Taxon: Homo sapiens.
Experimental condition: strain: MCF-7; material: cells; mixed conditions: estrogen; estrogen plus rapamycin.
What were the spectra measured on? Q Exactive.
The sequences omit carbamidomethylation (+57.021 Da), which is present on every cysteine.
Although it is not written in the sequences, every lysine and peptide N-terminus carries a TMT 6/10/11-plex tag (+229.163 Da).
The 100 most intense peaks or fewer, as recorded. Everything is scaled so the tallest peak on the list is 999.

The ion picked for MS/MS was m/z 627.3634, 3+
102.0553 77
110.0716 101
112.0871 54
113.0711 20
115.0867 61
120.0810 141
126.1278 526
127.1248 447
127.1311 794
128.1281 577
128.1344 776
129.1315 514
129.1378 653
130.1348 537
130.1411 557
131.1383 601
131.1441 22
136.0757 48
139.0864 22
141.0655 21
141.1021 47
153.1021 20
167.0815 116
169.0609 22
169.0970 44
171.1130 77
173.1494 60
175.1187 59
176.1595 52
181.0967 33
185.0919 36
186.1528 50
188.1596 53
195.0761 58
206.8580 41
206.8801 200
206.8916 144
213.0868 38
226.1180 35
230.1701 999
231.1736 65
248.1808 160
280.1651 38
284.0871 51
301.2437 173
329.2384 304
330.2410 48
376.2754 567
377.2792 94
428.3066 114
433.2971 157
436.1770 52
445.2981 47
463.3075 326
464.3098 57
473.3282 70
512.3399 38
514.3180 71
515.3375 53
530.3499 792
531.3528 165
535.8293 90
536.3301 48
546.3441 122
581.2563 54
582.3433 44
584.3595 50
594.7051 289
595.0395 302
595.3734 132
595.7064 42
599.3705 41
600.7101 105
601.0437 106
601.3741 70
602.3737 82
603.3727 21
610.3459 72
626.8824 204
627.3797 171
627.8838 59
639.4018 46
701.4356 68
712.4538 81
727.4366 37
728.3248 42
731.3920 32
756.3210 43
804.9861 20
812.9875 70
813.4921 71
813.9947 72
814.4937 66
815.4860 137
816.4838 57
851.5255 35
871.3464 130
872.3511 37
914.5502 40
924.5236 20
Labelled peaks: 376.28: y1 +K, 433.30: y2 +G, 530.35: y3 +P, 329.24: b1 +V, 428.31: b2 +V, 515.34: b3 +S, 602.37: b4 +S, 701.44: b5 +V, 815.49: b6 +N, 914.55: b7 +V, 535.83: b8++ +R, 512.34: y3-H2O, 599.37: y4-H3PO4, 712.45: y5-H3PO4, 727.44: y12-H3PO4++, 584.36: b4-H2O, 301.24: a1, 594.71: prec-H3PO4+++, 112.09: immonium R-NH3, 230.17: intact tag, 126.13: reporter ion, 127.12: reporter ion, 127.13: reporter ion, 128.13: reporter ion, 128.13: reporter ion, 129.13: reporter ion, 129.14: reporter ion, 130.13: reporter ion, 130.14: reporter ion, 131.14: reporter ion, 131.14: reporter ion, 231.17: intact tag isotope, 330.24: b1 isotope, 377.28: y1 isotope, 531.35: y3 isotope, 536.33: b8++ isotope, 595.04: prec-H3PO4+++ isotope, 595.37: prec-H3PO4+++ 2nd isotope, 595.71: prec-H3PO4+++ 3rd isotope, 603.37: b4 isotope, 816.48: b6 isotope
Peptide: VVSSVNVRLS[Phospho]PGK
Match confidence: 99%
Close rivals: -
Formula: C74[13C]8H145N20[15N]2O25P; Error: -0.8 ppm; Matched intensity: 72%; Bonds covered: 11 of 12; Protein match: Protein ITPRID2 (ITPRID2, P28290); Location: 750-762; Organism: Homo sapiens; Order taken from the database: L9-S10